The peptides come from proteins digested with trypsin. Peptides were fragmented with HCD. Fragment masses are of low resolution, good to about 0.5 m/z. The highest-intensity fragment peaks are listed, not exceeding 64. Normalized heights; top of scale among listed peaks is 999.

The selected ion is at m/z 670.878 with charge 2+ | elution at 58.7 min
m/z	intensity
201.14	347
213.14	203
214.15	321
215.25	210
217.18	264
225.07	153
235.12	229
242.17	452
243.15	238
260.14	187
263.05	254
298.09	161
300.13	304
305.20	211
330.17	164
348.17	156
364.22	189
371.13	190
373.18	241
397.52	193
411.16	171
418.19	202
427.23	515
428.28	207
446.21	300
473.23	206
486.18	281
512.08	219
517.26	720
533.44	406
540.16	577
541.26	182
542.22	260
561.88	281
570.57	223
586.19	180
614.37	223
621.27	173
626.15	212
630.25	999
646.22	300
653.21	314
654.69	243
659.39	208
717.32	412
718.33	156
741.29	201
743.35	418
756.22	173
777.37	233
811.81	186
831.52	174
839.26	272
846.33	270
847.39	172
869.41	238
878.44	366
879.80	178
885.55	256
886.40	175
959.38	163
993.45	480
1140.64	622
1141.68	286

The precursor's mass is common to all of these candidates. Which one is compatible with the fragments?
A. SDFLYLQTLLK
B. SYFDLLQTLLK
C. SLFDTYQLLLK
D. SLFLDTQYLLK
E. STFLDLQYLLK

C, which is SLFDTYQLLLK.

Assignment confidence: 99%
Annotated peaks: 201.14 b2, 242.17 y2-H2O, 260.14 y2, 330.17 b3-H2O, 348.17 b3, 373.18 y3, 486.18 y4, 614.37 y5, 777.37 y6, 878.44 y7, 993.45 y8, 1140.64 y9, 1141.68 y9 isotope